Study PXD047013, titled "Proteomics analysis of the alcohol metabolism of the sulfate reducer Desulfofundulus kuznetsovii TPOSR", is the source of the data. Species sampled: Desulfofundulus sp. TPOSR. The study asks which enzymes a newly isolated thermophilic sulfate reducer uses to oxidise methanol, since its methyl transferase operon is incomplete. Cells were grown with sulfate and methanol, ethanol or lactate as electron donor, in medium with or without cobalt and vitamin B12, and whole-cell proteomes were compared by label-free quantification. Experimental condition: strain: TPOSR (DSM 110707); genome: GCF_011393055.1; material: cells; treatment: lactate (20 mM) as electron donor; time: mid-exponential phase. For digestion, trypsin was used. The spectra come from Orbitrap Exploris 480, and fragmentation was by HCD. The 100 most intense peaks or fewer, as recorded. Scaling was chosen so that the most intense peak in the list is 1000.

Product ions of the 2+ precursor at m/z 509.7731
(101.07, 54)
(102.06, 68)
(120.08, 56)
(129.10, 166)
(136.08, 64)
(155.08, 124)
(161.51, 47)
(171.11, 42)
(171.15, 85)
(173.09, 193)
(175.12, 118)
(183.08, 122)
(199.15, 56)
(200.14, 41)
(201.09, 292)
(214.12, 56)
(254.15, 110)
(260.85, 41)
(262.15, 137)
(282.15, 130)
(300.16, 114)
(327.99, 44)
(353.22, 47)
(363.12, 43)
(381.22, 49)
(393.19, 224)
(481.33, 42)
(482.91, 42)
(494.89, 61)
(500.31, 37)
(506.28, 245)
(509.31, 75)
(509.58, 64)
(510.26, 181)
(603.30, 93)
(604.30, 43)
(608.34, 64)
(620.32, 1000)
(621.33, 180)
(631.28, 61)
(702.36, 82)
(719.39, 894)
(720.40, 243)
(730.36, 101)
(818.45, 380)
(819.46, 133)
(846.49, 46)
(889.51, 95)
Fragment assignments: 175.12 = y1 +R; 262.15 = y2 +S; 393.19 = y3 +M; 506.28 = y4 +L; 620.32 = y5 +N; 719.39 = y6 +V; 818.45 = y7 +V; 201.09 = b2 +EA; 300.16 = b3 +V; 603.30 = y5-NH3; 702.36 = y6-NH3; 183.08 = b2-H2O; 282.15 = b3-H2O; 381.22 = b4-H2O; 608.34 = b6-H2O; 102.06 = a1; 173.09 = a2; 171.11 = internal-AV; 171.15 = internal-VV-CO; 199.15 = internal-VV; 214.12 = internal-VN; 604.30 = y5-NH3 M+1; 621.33 = y5 M+1; 720.40 = y6 M+1; 819.46 = y7 M+1
Best candidate: EAVVNLMSR
Confidence: almost certain
PTMs: none
Molecular formula: C42H75N13O14S
Precursor error: +3.9 ppm
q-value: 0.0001
Precursor neutral mass: 1017.532 Da